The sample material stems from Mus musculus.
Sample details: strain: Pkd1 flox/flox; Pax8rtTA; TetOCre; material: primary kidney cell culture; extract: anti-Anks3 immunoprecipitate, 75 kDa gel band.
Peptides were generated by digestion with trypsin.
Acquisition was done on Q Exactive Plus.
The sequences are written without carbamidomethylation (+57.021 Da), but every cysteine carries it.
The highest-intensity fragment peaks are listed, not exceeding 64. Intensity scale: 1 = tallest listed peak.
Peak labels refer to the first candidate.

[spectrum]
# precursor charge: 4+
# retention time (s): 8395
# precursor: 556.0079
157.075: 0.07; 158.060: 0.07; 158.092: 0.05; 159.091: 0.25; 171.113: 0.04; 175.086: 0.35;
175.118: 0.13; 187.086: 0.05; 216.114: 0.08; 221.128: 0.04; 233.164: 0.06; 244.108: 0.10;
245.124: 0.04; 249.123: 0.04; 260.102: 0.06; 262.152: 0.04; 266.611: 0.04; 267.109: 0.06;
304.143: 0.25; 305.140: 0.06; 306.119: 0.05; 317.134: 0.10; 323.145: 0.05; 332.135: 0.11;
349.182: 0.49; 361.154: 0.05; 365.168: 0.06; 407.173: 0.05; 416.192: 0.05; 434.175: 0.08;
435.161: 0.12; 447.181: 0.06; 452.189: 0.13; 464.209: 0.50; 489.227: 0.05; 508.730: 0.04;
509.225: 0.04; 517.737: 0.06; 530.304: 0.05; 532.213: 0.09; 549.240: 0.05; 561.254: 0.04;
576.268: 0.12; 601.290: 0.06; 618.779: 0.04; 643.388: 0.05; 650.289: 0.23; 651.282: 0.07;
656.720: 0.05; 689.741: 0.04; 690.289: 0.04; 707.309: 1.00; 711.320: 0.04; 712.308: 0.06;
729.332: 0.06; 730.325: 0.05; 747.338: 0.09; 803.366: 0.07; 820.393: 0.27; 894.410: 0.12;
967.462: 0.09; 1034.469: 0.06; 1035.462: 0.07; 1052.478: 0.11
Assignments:
y1 175.12
y2 262.15
y3 349.18
y4 464.21
y5 650.29
y6 707.31
y7 820.39
y8 967.46
b3 323.15
b4 452.19
b5 549.24
b7 747.34
b8 894.41
b10 1052.48
y2-NH3 245.12
y4-NH3 447.18
y5-NH3 2+ 317.13
y6-NH3 690.29
y7-NH3 803.37
y9-H2O 2+ 576.27
b3-NH3 306.12
b4-H2O 434.18
b4-NH3 435.16
b5-NH3 532.21
b5-NH3 2+ 266.61
b7-H2O 729.33
b7-H2O 2+ 365.17
b9-H2O 2+ 489.23
b10-H2O 1034.47
b10-H2O 2+ 517.74
b11-H2O 2+ 618.78
a2 158.09
internal-LG 171.11
internal-GW-CO 216.11
internal-TF-CO 221.13
internal-GW 244.11
internal-TF 249.12
internal-GW[Oxidation] 260.10
internal-HE 267.11
internal-GW[Oxidation]F 407.17
imm(W) 159.09
Sequence: QGHEPPTFTGW[Oxidation]FLGWDSSR (90%)
Chemical formula: C102H137N27O30 | Matched intensity: 74% | Bond coverage: 14 of 18 | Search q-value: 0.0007 | From protein: Scinderin (Scin, Q60604) | Protein positions: 696-714